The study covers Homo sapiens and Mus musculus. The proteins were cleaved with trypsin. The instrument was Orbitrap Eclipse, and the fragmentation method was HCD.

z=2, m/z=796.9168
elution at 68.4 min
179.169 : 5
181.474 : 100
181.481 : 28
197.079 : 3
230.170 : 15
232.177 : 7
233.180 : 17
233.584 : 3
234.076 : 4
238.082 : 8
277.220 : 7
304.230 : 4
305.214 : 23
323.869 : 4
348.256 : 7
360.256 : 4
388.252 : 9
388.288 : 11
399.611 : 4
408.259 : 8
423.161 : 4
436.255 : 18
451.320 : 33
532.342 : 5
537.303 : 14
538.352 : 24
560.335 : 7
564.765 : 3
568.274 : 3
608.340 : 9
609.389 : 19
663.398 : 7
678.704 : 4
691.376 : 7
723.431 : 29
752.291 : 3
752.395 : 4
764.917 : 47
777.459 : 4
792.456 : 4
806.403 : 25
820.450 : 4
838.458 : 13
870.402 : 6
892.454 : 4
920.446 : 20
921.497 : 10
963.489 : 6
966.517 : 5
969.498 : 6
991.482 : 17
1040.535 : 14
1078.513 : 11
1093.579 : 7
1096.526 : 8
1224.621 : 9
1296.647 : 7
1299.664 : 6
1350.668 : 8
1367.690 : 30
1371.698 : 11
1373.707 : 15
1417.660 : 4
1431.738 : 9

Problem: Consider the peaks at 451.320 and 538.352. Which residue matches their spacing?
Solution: The gap equals 87.032 and corresponds to serine (S), which has a residue mass of 87.032.

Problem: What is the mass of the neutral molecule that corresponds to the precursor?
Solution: With 1.00728 as the proton mass, (m/z − 1.00728) × 2 = 1591.819 Da.

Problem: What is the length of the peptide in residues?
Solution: 9 residues.

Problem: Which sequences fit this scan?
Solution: [TMTpro]-MTAM[Oxidation]DNASK[TMTpro]
Posterior probability: 99%

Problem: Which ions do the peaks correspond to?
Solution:
451.32  y1
538.35  y2
609.39  y3
723.43  y4
838.46  y5
436.26  b1
537.30  b2
608.34  b3
870.40  b5
820.45  y5-H2O
921.50  y6-CH4SO
1093.58  y8-CH4SO
691.38  b4-CH4SO
806.40  b5-CH4SO
920.45  b6-CH4SO
991.48  b7-CH4SO
1078.51  b8-CH4SO
408.26  a1
764.92  p-CH4SO^2+
305.21  intact tag

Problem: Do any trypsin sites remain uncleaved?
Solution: No site was missed.

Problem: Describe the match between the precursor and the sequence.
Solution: The computed m/z is 796.9170; the error is therefore -0.3 ppm.

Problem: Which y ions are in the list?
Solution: y1, y2, y3, y4 and y5.